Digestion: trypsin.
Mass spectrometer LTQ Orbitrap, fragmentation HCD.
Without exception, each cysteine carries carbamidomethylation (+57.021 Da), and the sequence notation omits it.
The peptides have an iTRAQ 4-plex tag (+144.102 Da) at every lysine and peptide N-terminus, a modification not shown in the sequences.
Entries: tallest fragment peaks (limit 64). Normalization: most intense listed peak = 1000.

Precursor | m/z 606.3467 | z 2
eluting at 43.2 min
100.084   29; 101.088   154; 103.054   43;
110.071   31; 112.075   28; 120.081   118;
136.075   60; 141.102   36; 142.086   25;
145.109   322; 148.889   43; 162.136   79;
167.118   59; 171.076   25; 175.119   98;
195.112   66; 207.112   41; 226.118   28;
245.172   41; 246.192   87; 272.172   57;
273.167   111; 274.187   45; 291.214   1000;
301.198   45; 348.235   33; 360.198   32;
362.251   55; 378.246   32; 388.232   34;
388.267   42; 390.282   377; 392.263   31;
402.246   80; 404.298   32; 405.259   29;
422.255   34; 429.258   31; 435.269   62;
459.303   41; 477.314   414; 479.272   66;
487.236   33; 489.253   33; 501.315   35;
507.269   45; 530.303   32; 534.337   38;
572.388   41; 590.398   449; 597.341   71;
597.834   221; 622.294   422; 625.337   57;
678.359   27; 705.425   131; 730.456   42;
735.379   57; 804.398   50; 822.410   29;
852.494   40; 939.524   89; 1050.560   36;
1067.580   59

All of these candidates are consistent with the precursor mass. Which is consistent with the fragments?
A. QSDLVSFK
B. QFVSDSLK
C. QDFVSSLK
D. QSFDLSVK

The peptide is QSFDLSVK (D). Matches (b and y ions) = 5 for A, 4 for B, 4 for C and 13 for D.

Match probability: 0.99
Fragment ions: 291.214: y1, 390.282: y2, 477.314: y3, 590.398: y4, 705.425: y5, 852.494: y6, 939.524: y7, 273.167: b1, 360.198: b2, 507.269: b3, 622.294: b4, 735.379: b5, 822.410: b6, 274.187: y1-NH3, 459.303: y3-H2O, 572.388: y4-H2O, 489.253: b3-H2O, 804.398: b6-H2O, 245.172: a1, 479.272: a3, 597.341: precursor-H2O++, 597.834: precursor-NH3++, 120.081: imm F, 145.109: intact tag